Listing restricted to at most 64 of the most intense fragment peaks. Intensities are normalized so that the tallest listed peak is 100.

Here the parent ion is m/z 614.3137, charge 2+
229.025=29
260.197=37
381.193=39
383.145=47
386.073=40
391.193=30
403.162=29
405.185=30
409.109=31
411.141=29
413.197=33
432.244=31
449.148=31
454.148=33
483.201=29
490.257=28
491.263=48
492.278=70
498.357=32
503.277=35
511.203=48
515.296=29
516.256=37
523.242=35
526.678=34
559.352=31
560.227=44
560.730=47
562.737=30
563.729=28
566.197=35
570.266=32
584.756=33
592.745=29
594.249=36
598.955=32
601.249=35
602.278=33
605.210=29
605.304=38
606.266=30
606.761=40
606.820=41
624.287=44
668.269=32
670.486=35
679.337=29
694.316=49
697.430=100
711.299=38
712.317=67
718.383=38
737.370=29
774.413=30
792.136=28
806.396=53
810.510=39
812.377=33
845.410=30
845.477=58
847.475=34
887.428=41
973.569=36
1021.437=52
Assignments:
260.197,y2
383.145,b4
491.263,y4
511.203,b6
605.304,precursor-H2O 2+
606.266,b7-H2O
624.287,b7
737.370,b8
845.477,y8
Peptide call: MGGHGALIC[+57.0215]ALK
P(correct): 0.60
Other candidates: none of these (confidence 0.40)
Precursor neutral mass: 1226.613 Da

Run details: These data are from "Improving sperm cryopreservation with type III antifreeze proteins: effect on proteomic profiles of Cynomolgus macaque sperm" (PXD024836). enzyme=trypsin. Recorded on timsTOF Pro.